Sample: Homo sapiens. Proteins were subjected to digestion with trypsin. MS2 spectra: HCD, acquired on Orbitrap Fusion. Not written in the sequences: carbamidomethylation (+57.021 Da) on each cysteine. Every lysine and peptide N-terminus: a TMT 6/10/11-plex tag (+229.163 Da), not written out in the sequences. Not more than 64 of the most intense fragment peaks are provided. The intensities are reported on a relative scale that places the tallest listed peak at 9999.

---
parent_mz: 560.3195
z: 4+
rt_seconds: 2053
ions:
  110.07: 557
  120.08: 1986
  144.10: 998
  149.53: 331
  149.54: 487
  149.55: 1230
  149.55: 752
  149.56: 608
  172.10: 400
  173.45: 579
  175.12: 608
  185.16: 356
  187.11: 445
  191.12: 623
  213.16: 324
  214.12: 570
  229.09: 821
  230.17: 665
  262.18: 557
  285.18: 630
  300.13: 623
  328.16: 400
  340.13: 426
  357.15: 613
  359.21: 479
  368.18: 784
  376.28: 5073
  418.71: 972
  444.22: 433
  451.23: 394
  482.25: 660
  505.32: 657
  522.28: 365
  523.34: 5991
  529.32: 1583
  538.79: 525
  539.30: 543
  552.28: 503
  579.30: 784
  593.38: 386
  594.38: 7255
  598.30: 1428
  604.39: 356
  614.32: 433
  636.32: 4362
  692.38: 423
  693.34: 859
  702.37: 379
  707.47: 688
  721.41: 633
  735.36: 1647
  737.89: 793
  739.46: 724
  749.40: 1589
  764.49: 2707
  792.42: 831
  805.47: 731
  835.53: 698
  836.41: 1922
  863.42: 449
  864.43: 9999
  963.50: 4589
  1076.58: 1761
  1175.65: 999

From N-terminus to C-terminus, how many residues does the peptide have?
17 amino acid residues.

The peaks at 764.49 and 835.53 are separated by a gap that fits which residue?
gap=71.04; residue=alanine (A); residue mass=71.04

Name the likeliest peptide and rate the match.
EYGGLDVLVNNAGIAFK, 99%

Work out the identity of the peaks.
{"imm(F)": 120.08, "int. VL-CO": 185.16, "int. VL": 213.16, "int. VN": 214.12, "int. NN": 229.09, "cleaved tag": 230.17, "y2²⁺": 262.18, "int. NNA": 300.13, "int. VNN": 328.16, "int. NNAG": 357.15, "b1": 359.21, "y1": 376.28, "b2": 522.28, "y2": 523.34, "b3": 579.30, "y3": 594.38, "b4": 636.32, "y4": 707.47, "a5": 721.41, "b5": 749.40, "y5": 764.49, "y6": 835.53, "b6": 864.43, "b7": 963.50, "b8": 1076.58, "b9": 1175.65}

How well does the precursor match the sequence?
The m/z calculates to 560.3188, so the error is +1.2 ppm.

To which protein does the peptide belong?
Carbonyl reductase [NADPH] 1 (CBR1, P16152), residues 80 to 96.

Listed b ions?
b1, b2, b3, b4, b5, b6, b7, b8 and b9.